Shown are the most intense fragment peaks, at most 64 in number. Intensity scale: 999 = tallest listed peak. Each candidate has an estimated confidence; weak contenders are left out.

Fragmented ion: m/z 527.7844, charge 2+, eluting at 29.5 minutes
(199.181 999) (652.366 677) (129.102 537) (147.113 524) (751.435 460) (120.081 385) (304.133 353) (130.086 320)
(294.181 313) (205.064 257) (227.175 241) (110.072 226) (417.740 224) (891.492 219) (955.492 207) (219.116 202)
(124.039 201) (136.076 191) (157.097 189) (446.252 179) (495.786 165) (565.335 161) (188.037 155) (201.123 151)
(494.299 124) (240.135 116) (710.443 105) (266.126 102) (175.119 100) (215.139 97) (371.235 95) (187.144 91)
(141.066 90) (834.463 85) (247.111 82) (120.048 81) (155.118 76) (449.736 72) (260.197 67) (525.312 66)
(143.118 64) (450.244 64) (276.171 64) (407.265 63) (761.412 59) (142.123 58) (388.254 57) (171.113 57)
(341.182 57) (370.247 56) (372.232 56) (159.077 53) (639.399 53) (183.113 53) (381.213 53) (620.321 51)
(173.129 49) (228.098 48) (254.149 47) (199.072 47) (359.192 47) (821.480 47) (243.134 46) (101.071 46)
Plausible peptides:
1. VGM(ox)VSASLFK 0.99
Bond coverage: 9 of 9
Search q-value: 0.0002
Species: Salmo salar
Precursor neutral mass: 1053.554 Da
Peaks accounted for: {"immonium F": 120.081, "a2": 129.102, "y1-NH3": 130.086, "int SA-H2O": 141.066, "y1": 147.113, "b2": 157.097, "int SA": 159.077, "int SL-CO": 173.129, "int SL-H2O": 183.113, "int SL": 201.123, "int GM(ox)": 205.064, "int M(ox)V-CO": 219.116, "b3-CH4SO": 240.135, "int M(ox)V": 247.111, "y2-H2O": 276.171, "y2": 294.181, "b3": 304.133, "int SASL": 359.192, "y3": 407.265, "y8-CH4SO 2+": 417.740, "y8 2+": 449.736, "y4": 494.299, "precursor-CH4SO 2+": 495.786, "y5": 565.335, "y6": 652.366, "y7": 751.435, "y9-CH4SO": 891.492, "y9": 955.492}

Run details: Sampled organism(s): Salmo salar. Sample details: material: blood serum. Protein digestion was performed with trypsin. Setup: Q Exactive, HCD.